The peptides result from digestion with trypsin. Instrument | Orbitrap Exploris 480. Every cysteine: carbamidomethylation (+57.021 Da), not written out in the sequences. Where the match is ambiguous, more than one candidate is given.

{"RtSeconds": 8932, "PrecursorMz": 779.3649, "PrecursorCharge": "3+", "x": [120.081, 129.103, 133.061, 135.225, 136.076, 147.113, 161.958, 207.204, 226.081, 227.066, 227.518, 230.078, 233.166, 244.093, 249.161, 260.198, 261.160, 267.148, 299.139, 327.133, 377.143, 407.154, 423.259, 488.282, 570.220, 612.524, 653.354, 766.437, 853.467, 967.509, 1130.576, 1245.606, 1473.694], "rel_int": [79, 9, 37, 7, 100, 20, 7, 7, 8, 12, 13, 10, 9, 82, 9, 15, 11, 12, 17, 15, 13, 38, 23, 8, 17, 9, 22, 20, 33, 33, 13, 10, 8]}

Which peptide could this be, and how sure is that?
DQYYLFFNDYNSLTEYIK (0.99)

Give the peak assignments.
136.076 [imm Y], 244.093 [b(2)], 120.081 [imm F], 407.154 [b(3)], 967.509 [y(8)], 853.467 [y(7)], 423.259 [y(3)], 653.354 [y(5)], 147.113 [y(1)], 766.437 [y(6)], 299.139 [internal-YY-CO], 570.220 [b(4)], 260.198 [y(2)], 327.133 [internal-YY], 1130.576 [y(9)], 377.143 [internal-FND], 227.066 [b(2)-NH3], 261.160 [internal-LF], 230.078 [internal-ND], 1245.606 [y(10)], 129.103 [y(1)-H2O], 233.166 [internal-LF-CO], 226.081 [b(2)-H2O]